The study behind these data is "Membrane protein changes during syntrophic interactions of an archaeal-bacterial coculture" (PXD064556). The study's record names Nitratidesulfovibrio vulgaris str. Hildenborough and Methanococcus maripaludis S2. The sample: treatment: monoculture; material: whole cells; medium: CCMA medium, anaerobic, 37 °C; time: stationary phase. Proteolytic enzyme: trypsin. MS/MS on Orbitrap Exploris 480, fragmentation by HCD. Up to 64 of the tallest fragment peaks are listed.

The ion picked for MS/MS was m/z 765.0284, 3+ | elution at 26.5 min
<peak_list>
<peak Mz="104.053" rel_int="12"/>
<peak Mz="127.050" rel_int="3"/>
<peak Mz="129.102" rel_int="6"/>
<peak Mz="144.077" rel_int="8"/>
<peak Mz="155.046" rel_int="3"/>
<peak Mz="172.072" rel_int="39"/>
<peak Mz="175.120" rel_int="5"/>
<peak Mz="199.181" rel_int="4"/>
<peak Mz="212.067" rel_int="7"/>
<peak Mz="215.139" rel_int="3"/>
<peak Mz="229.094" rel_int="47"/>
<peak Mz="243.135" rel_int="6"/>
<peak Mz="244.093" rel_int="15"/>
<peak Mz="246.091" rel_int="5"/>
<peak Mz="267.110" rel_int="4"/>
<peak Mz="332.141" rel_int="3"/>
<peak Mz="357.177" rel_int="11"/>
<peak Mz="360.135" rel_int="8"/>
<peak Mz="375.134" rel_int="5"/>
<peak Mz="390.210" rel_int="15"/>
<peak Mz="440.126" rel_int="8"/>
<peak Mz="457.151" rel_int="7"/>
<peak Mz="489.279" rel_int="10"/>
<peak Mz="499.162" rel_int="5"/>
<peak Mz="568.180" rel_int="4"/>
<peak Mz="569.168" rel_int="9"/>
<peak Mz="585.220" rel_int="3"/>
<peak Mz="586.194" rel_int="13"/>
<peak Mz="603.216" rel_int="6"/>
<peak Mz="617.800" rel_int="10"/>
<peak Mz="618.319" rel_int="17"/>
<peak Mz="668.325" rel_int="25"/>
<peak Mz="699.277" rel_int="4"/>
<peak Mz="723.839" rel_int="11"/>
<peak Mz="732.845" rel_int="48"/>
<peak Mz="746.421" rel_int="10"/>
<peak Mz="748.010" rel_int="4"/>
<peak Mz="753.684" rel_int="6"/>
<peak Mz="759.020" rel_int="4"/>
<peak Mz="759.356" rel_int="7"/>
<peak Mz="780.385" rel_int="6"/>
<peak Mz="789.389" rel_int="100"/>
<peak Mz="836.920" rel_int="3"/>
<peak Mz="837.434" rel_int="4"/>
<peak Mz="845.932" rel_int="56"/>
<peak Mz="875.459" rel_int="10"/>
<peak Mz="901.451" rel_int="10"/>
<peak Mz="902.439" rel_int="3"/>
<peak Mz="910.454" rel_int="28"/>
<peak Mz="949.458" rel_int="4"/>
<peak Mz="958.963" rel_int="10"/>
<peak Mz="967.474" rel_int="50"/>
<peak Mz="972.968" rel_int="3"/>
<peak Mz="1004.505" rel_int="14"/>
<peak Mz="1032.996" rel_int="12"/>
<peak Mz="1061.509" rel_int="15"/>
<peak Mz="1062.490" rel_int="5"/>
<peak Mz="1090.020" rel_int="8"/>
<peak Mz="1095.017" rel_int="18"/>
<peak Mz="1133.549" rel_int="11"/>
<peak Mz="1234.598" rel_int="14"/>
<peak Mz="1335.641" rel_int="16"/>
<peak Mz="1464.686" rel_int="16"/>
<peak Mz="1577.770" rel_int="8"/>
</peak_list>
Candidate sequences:
* NGGMNEIIETTEEEKEVSQR, 0.99
PTMs: none
Error: +4.1 ppm
Matched intensity: 89%
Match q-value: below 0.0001
Organism: Methanococcus maripaludis
Assignments: y13(2+) = 789.39; y14(2+) = 845.93; y16(2+) = 967.47; y12(2+) = 732.85; b3 = 229.09; b2 = 172.07; y15(2+) = 910.45; y11(2+) = 668.33; y5 = 618.32; y12 = 1464.69; y11 = 1335.64; y18(2+) = 1061.51; NE internal = 244.09; y3 = 390.21; y8 = 1004.51; y10 = 1234.60; b6-NH3 = 586.19; imm. M = 104.05; y17(2+) = 1033.00; NEI internal = 357.18; y9 = 1133.55; y12-H2O(2+) = 723.84; y7 = 875.46; y16-NH3(2+) = 958.96; y6 = 746.42; y4 = 489.28; y10(2+) = 617.80; y15-H2O(2+) = 901.45; a2 = 144.08; b4 = 360.14; y19(2+) = 1090.02; y13 = 1577.77; prec-NH3(3+) = 759.36; b5-NH3 = 457.15; b3-NH3 = 212.07; y13-H2O(2+) = 780.39; b6 = 603.22; EI internal = 243.14; y1 = 175.12; MNE internal = 375.13; MN internal = 246.09; b7-NH3 = 699.28; prec-H2O(3+) = 759.02; b2-NH3 = 155.05; a4 = 332.14; y14-H2O(2+) = 836.92; EI-CO internal = 215.14